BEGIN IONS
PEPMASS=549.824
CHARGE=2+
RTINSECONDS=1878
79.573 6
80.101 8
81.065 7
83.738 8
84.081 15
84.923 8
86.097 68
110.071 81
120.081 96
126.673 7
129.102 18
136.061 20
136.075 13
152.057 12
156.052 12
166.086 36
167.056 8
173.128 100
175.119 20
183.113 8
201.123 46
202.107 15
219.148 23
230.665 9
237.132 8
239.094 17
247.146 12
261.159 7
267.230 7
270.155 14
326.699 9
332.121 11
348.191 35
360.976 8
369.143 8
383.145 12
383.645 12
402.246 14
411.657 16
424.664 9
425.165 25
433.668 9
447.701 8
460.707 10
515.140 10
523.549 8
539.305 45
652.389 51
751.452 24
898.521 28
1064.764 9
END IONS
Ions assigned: immonium L/I = 86.10, immonium H = 110.07, immonium F = 120.08, a(2) = 173.13, y(1) = 175.12, b(2)-H2O = 183.11, b(2) = 201.12, internal-FV-CO = 219.15, internal-HV = 237.13, internal-FV = 247.15, internal-LF = 261.16, y(4)++ = 270.16, y(5)++ = 326.70, b(3) = 348.19, y(3) = 402.25, y(4) = 539.31, y(5) = 652.39, y(6) = 751.45, y(7) = 898.52
Proposed peptide: SLFVLHVQR
Estimated confidence: 0.99
Alternative assignments: none found
Modifications: none; Formula: C51H83N15O12; Monoisotopic mass: 1097.6346 Da; Share of listed intensity explained: 64%; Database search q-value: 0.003; Precursor neutral mass: 1097.633 Da; Order taken from the database: S1-L2, V7-Q8

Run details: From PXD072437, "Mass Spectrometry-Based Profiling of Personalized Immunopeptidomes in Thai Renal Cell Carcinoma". Species sampled: Homo sapiens. Sample details: material: kidney tumour tissue; clinical group: renal cell carcinoma; extract: HLA class I immunopeptides (W6/32 immunoprecipitation); fraction: 4. Take into account that no protease digestion was applied to these peptides. The measurements were made on Q Exactive HF.